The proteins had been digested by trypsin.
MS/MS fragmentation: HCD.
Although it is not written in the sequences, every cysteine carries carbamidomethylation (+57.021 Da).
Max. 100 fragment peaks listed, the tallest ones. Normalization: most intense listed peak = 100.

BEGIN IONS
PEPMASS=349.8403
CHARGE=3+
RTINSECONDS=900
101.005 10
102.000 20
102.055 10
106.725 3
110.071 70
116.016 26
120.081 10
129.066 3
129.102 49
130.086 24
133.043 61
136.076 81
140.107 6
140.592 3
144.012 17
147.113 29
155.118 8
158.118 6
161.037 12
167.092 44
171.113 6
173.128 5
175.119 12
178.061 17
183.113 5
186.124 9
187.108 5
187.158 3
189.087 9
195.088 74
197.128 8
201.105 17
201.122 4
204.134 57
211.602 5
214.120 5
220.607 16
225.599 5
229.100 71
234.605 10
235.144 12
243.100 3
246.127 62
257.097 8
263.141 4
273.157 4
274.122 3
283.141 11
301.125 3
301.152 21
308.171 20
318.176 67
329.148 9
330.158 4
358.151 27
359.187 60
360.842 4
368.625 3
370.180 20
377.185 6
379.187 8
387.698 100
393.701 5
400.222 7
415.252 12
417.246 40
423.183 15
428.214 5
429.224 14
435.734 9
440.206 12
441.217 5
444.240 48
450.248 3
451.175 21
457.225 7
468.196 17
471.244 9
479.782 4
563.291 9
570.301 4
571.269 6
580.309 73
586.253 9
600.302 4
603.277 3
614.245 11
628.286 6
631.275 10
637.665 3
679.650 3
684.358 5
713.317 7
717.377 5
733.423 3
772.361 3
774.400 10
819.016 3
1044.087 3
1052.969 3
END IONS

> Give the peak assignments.
imm(H): 110.07
y1-H2O: 129.10
y1-NH3: 130.09
a1: 133.04
imm(Y): 136.08
y1: 147.11
GH-CO internal: 167.09
LG internal: 171.11
y2-H2O: 186.12
y2-NH3: 187.11
GH internal: 195.09
y2: 204.13
VN internal: 214.12
b4-H2O++: 225.60
b4++: 234.61
YV-CO internal: 235.14
a2: 246.13
YV internal: 263.14
b2: 274.12
y3-NH3: 301.15
LGH internal: 308.17
y3: 318.18
GHY internal: 358.15
y6++: 359.19
YVN internal: 377.19
y7-NH3++: 379.19
y7++: 387.70
y4-NH3: 400.22
y4: 417.25
y8++: 444.24
y5: 580.31

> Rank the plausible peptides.
CLGHYVNGK
Match probability: 99%
Could also be: none in contention

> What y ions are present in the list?
y1, y2, y3, y4, y5, y6, y7 and y8.

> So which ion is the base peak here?
The ion observed at m/z 387.698 is y7++. It represents the last 7 residues (GHYVNGK), charge 2+.

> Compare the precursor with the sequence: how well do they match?
Theoretical m/z 349.8395; mass error +2.2 ppm.